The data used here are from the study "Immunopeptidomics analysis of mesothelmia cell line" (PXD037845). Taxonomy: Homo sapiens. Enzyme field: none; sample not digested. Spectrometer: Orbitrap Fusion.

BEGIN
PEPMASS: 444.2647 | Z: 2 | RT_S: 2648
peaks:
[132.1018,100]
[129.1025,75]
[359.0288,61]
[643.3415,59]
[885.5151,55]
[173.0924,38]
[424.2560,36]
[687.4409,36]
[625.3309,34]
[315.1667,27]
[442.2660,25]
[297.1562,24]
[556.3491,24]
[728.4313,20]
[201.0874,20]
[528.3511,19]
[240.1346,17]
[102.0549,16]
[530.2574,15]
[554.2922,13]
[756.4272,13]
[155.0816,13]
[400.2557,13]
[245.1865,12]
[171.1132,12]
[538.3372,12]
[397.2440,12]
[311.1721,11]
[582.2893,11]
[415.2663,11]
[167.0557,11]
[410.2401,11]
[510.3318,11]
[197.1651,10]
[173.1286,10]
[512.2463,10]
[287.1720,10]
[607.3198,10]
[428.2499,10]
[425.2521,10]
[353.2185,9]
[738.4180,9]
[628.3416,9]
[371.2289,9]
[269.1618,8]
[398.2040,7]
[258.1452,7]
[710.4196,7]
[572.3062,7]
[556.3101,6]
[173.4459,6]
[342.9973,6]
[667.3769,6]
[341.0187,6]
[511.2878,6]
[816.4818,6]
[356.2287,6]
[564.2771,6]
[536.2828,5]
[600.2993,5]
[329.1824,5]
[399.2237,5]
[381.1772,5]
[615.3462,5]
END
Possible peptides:
#1 AEKLGGSLI: 70%
#2 AEKVTNLL: 25%
Measured neutral mass: 886.515 Da
Fragment annotation, assuming the first: {"102.05": "immonium E", "132.10": "y_1+", "173.09": "a_2+", "201.09": "b_2+", "240.13": "int. GSL-H2O", "245.19": "y_2+", "258.15": "int. GSL", "311.17": "b_3-H2O+", "315.17": "int. LGGS", "329.18": "b_3+", "356.23": "int. KLGG", "371.23": "y_4-H2O+", "424.26": "b_4-H2O+", "428.25": "y_5-H2O+", "442.27": "b_4+", "556.31": "b_6+", "615.35": "a_7+", "625.33": "b_7-H2O+", "643.34": "b_7+", "687.44": "y_7+", "728.43": "a_8+", "738.42": "b_8-H2O+", "756.43": "b_8+", "816.48": "y_8+"}